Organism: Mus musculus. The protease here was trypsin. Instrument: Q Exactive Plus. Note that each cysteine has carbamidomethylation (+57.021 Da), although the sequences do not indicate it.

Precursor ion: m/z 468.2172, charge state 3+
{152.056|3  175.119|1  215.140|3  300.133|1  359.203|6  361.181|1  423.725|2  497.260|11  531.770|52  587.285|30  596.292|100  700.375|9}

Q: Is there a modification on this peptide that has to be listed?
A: Yes, the peptide has phosphorylation on S3.

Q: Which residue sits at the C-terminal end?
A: Arginine, i.e. R.

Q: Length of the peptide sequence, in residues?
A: Peptide length = 11 residues.

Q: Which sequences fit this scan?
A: LES(ph)FESLRGER
Probability correct: 99%

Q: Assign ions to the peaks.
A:
175.119: y_1
215.140: a_2
359.203: y_6^2
361.181: y_3
423.725: y_7^2
497.260: y_8^2
531.770: y_9-98^2
596.292: y_10-98^2
700.375: y_6-17